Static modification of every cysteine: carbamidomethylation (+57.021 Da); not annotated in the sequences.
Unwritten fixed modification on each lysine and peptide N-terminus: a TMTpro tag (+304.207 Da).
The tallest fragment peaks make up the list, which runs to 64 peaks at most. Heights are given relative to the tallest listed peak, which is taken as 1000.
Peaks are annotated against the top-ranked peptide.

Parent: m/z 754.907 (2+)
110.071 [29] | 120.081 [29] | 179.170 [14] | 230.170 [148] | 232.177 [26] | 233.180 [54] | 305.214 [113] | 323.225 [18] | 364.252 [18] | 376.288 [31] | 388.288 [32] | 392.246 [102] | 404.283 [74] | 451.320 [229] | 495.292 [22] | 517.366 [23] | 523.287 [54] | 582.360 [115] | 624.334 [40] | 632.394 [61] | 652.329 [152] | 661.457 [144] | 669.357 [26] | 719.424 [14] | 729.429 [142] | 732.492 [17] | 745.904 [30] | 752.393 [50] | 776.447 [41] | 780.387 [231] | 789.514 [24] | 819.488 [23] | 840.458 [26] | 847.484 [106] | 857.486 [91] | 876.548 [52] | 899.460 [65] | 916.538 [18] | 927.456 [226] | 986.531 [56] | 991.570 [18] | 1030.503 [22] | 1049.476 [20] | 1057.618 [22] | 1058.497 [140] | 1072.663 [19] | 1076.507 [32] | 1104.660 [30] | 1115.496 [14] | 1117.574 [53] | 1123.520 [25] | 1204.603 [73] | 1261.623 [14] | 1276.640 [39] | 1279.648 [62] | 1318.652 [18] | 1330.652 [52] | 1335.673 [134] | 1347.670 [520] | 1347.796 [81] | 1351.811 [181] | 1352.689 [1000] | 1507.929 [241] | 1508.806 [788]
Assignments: immonium F 120.081, intact tag 305.214, a1 364.252, b1 392.246, y1 451.320, a2 495.292, b2 523.287, y2 582.360, a3 624.334, b3 652.329, y3 729.429, p-H2O 2+ 745.904, a4 752.393, b4 780.387, y4-NH3 840.458, y4 857.486, a5 899.460, b5 927.456, y5 986.531, a6 1030.503, b6 1058.497, y6 1117.574, p 1508.806
Proposed peptide: SMEQFMK [99%]
Modifications: only the fixed ones; Chemical formula: C54[13C]14H111N11[15N]4O18S2; Calculated mass: 1507.8024 Da; Bonds covered: 6 of 6; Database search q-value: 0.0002; Protein: RAS protein activator like 1 (Rasal1, D3ZHY9); Position in protein: 349-355; Organism: Rattus norvegicus; Stretches of unproven order: none
Probable co-eluting peptide: VLDSGAPIK, charge 2, m/z 754.47; its peaks: b2 517.366, b3 632.394, y3 661.457, b4 719.424, y4 732.492, b5 776.447, y5 789.514, b6 847.484, y6 876.548, y7 991.570, b8 1057.618, y8 1104.660

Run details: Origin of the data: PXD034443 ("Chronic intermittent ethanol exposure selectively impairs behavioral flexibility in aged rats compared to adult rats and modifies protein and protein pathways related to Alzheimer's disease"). Sample species: Rattus norvegicus. The sample: material: hippocampus; time: young adult (8 weeks old at start); tmt mix: ethanol gavage and water gavage rats; fraction: 8. Digestion protease: trypsin. Note that the instrument was Q Exactive HF.